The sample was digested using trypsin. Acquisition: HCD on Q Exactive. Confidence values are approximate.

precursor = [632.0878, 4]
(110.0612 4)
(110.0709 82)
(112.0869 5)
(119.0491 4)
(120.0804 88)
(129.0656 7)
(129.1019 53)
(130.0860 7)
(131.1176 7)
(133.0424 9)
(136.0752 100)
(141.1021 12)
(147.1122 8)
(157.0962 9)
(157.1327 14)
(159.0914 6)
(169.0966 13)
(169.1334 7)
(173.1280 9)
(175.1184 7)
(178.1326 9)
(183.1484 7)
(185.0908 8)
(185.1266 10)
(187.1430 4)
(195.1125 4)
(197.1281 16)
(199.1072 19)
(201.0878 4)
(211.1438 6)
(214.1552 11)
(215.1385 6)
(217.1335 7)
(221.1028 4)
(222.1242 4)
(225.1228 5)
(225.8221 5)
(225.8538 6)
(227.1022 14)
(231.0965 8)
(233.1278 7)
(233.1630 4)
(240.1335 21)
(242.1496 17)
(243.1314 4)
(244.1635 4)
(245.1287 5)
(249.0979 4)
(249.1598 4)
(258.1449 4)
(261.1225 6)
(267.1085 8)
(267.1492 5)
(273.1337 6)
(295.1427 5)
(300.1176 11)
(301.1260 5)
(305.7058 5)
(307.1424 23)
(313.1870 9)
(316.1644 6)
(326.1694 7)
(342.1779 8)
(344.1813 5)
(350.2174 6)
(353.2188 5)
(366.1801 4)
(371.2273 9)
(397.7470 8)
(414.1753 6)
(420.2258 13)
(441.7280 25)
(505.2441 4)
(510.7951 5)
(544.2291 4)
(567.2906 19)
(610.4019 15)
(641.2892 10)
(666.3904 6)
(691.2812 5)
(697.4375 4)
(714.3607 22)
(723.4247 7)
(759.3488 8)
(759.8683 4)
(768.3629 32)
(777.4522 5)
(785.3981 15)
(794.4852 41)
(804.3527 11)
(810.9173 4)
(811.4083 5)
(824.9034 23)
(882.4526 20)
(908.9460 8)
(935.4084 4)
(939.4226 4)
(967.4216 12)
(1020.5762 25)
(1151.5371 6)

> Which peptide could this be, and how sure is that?
YPPFPSDYLALQLPEPSPLRPK
Confidence in the match: 99%

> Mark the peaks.
ion	m/z
immonium R-NH3	112.0869
immonium F	120.0804
y_1-H2O	129.1019
y_1-NH3	130.0860
immonium Y	136.0752
y_1	147.1122
a_2	233.1278
y_2	244.1635
b_2	261.1225
internal PSD	300.1176
y_5++	305.7058
internal ALQ	313.1870
internal PPF	342.1779
y_7++	397.7470
b_4	505.2441
y_9++	510.7951
y_5	610.4019
internal PPFPSD	641.2892
y_6	697.4375
y_13++	723.4247
y_7-NH3	777.4522
y_7	794.4852
b_7	804.3527
a_8	939.4226
b_8	967.4216
y_9	1020.5762
b_10	1151.5371

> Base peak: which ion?
m/z 136.0752 is assigned as immonium Y, that is, the immonium ion of tyrosine.

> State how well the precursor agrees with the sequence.
m/z calculated: 632.0914. Resulting error: -5.7 ppm.